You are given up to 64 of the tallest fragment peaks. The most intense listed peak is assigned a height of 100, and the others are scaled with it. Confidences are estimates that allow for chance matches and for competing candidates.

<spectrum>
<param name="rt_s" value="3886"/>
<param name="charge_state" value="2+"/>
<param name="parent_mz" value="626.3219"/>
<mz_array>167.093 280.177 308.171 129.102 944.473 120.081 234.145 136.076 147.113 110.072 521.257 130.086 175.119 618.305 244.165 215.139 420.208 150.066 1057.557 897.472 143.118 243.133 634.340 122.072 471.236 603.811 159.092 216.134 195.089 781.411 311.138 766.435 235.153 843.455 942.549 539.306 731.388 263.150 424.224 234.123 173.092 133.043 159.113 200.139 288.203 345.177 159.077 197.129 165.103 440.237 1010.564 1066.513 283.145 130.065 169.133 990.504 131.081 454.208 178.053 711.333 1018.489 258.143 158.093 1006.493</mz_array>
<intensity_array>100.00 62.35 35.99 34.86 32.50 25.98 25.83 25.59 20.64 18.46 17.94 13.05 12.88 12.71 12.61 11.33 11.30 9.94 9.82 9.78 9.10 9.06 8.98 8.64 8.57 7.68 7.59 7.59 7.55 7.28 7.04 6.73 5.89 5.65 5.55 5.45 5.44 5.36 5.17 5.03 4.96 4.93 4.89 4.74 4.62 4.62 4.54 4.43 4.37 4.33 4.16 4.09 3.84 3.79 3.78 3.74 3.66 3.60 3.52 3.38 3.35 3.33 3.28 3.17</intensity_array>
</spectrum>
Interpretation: (cam)-HIYFITGESK (0.65); H(cam)IYFITGESK (0.25)
Precursor neutral mass: 1250.629 Da
Peak annotations (best match): a1 at 167.093; a2 at 280.177; b2 at 308.171; y1-H2O at 129.102; y8 at 944.473; immonium F at 120.081; y2 at 234.145; immonium Y at 136.076; y1 at 147.113; immonium H at 110.072; y5 at 521.257; y1-NH3 at 130.086; b4 at 618.305; int. IT at 215.139; y4 at 420.208; y9 at 1057.557; y6 at 634.340; b3 at 471.236; y2-H2O at 216.134; b1 at 195.089; y7 at 781.411; int. YF at 311.138; b5 at 731.388; int. IYF at 424.224; y3-H2O at 345.177; int. TG at 159.077; int. IT-H2O at 197.129; int. YF-CO at 283.145; int. TG-CO at 131.081

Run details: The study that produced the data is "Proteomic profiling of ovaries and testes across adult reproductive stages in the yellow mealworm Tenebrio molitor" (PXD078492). Source organism: Tenebrio molitor. Gonad proteins digested to peptides; EASY-nLC 1200 with C18 trap and 15 cm analytical column, 120-min gradient, Q Exactive HF, data-dependent acquisition. Sample details: material: ovary; time: 1 days post-eclosion. The protein sample was treated with trypsin for digestion. Spectra from Q Exactive HF, fragmentation method HCD.